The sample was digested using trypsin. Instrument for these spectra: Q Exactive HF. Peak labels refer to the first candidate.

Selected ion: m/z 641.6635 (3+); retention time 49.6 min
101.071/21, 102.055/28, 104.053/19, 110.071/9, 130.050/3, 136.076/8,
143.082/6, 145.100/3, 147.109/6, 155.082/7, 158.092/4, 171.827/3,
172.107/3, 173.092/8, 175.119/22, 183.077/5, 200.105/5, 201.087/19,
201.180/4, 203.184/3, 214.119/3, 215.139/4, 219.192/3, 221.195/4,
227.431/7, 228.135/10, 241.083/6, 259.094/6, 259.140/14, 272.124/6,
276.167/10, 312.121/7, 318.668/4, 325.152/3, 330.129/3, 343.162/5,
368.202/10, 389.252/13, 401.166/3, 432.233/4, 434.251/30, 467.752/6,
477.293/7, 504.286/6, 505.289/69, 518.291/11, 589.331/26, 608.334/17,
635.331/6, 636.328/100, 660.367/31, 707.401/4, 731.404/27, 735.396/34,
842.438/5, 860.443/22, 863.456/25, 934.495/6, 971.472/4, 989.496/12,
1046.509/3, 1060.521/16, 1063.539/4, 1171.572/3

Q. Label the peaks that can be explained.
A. 175.119 [y1 +R], 276.167 [y2 +T], 389.252 [y3 +I], 518.291 [y4 +E], 589.331 [y5 +A], 660.367 [y6 +A], 731.404 [y7 +A], 860.443 [y8 +E], 989.496 [y9 +E], 1060.521 [y10 +A], 434.251 [b1 +[+304.2054]-E], 505.289 [b2 +A], 636.328 [b3 +M], 735.396 [b4 +V], 863.456 [b5 +Q], 934.495 [b6 +A], 1063.539 [b7 +E], 158.092 [y1-NH3], 259.140 [y2-NH3], 842.438 [y8-H2O], 971.472 [y9-H2O], 1171.572 [y11-NH3], 635.331 [y12-H2O++], 1046.509 [b7-NH3], 477.293 [a2], 608.334 [a3], 707.401 [a4], 143.082 [int(AA)], 172.107 [int(QA-CO)], 173.092 [int(AE-CO)], 183.077 [int(AE-H2O)], 200.105 [int(QA)], 201.087 [int(AE)], 214.119 [int(AAA)], 215.139 [int(IT)], 228.135 [int(VQ)], 241.083 [int(EE-H2O)], 259.094 [int(EE)], 272.124 [int(EAA)], 312.121 [int(AEE-H2O)], 330.129 [int(AEE)], 343.162 [int(EAAA)], 401.166 [int(AEEA)], 101.071 [Imm-Q], 102.055 [Imm-E], 104.053 [Imm-M]

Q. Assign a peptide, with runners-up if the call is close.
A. [+304.2054]-EAMVQAEEAAAEITR (0.99)

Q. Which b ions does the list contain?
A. b1, b2, b3, b4, b5, b6 and b7.

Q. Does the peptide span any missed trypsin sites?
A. None.